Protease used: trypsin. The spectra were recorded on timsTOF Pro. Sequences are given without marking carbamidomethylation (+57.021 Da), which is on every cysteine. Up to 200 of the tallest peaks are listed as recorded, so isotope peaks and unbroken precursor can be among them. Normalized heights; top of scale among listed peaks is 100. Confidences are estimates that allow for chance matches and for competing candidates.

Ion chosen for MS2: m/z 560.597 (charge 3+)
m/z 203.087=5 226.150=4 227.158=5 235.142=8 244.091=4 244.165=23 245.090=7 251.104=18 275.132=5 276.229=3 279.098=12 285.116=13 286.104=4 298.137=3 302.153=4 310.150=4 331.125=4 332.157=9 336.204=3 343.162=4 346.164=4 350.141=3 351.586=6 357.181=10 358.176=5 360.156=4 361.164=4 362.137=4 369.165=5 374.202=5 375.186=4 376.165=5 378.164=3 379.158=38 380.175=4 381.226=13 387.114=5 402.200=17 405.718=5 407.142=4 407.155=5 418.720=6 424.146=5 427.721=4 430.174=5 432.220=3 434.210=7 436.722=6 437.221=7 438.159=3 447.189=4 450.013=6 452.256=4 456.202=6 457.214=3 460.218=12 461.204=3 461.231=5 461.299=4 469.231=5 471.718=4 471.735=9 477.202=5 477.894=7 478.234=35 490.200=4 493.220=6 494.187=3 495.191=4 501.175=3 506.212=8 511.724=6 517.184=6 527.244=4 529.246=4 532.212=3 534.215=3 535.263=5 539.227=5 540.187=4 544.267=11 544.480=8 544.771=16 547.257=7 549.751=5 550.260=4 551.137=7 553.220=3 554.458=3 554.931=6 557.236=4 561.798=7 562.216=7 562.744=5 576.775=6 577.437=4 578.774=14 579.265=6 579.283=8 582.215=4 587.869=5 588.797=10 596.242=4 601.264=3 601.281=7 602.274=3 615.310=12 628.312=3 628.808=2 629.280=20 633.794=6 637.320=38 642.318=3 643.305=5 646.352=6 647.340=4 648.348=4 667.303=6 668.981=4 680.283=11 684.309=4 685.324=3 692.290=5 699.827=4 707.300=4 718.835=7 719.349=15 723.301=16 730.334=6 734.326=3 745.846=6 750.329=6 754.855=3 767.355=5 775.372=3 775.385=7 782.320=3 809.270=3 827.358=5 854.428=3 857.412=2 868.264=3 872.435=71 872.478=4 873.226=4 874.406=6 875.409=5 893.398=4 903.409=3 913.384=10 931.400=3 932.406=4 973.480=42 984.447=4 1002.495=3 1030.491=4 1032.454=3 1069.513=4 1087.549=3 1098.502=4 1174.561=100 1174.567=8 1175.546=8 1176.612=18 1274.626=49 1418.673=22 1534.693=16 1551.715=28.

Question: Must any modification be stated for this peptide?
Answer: No, none.

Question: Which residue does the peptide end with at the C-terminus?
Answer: K, that is, lysine.

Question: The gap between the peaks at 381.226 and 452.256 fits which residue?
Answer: The gap is 71.030, which matches alanine (A), residue mass 71.037.

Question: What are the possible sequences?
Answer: GADYVSNTPEGHAHPK
Reliability: high, 99%

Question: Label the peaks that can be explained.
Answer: y11 at 1174.56, y8 at 872.44, y9 at 973.48, y12^2 at 637.32, a4 at 379.16, y9-18^2 at 478.23, y14 at 1551.72, y2 at 244.17, y13-18 at 1418.67, int. PEGHAH at 629.28, int. DY-28 at 251.10, int. VSNT at 402.20, y14-17 at 1534.69, y11-18^2 at 578.77, y3 at 381.23, int. DY at 279.10, y10^2 at 544.27, y7 at 775.39, y8^2 at 436.72, y11-17^2 at 579.27, y10-18^2 at 535.26, b4 at 407.16, y14-18^2 at 767.36, int. HAH at 346.16, b3 at 244.09, b7 at 707.30, y4 at 452.26, y8-18^2 at 427.72, y10-18 at 1069.51, y12-18^2 at 628.31, y8-18 at 854.43, int. DYV at 378.16, y12-18^2 isotope at 628.81